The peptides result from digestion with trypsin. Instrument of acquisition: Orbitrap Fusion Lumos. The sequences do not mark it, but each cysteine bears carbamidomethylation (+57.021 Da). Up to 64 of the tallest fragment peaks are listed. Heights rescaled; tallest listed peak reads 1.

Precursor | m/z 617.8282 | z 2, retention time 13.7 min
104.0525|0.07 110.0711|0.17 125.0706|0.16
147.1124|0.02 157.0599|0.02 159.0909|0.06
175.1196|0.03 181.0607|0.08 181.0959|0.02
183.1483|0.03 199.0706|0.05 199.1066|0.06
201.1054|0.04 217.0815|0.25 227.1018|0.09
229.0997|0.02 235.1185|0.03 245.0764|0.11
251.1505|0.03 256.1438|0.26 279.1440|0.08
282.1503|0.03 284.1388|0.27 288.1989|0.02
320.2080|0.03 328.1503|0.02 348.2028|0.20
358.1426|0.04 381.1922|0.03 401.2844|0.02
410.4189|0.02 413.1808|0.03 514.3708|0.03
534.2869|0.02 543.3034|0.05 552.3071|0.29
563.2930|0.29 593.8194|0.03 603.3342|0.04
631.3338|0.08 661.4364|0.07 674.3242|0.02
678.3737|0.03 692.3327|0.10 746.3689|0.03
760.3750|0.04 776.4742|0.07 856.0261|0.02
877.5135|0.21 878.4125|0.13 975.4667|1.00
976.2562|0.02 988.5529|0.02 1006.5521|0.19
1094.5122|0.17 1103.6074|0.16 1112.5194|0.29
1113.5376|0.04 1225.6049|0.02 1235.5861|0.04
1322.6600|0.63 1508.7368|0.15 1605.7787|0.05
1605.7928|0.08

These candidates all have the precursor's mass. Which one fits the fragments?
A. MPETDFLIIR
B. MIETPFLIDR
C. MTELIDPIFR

A, namely MPETDFLIIR.

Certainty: almost certain
Assignments: 175.1196 is y1, 288.1989 is y2, 401.2844 is y3, 514.3708 is y4, 661.4364 is y5, 776.4742 is y6, 877.5135 is y7, 1006.5521 is y8, 1103.6074 is y9, 552.3071 is y9²⁺, 229.0997 is b2, 358.1426 is b3, 988.5529 is y8-H2O, 543.3034 is y9-H2O²⁺, 201.1054 is a2, 104.0525 is imm(M)